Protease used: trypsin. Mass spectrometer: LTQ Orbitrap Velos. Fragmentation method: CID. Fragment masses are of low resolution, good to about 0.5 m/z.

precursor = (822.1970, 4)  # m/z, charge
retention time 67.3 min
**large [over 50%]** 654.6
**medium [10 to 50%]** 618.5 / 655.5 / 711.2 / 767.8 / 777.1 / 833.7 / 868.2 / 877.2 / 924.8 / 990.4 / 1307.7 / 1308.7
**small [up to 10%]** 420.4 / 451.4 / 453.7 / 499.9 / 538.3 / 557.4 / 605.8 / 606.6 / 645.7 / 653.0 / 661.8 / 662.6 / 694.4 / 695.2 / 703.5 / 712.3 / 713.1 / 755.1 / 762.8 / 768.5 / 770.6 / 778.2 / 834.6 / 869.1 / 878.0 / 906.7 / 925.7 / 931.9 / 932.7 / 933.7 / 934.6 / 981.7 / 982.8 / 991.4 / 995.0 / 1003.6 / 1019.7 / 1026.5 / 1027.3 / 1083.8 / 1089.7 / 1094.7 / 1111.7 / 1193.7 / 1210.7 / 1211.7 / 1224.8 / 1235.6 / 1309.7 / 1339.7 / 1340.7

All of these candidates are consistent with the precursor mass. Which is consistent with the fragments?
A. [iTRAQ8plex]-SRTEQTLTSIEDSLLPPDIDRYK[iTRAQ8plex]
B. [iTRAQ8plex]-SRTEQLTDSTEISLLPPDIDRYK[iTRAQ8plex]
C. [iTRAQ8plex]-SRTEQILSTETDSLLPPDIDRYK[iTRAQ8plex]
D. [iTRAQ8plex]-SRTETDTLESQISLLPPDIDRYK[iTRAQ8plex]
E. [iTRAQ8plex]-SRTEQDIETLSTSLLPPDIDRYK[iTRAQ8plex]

Which one? B, [iTRAQ8plex]-SRTEQLTDSTEISLLPPDIDRYK[iTRAQ8plex]. Number of matched b and y ions: 21 for A, 28 for B, 19 for C, 18 for D and 17 for E.

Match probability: 99%
Labelled peaks: 451.4 (y_1), 618.5 (b_8++), 654.6 (y_8++), 703.5 (b_10-H2O++), 711.2 (y_9++), 767.8 (y_10++ or b_11-H2O++), 770.6 (y_3), 777.1 (b_11++), 833.7 (b_12++), 877.2 (b_13++), 906.7 (b_5), 924.8 (b_14-H2O++), 933.7 (b_14++), 990.4 (b_15++), 1019.7 (b_6), 1083.8 (y_16++), 1193.7 (y_7-NH3), 1210.7 (y_7), 1211.7 (y_7 M+1), 1235.6 (b_8), 1307.7 (y_8), 1308.7 (y_8 M+1)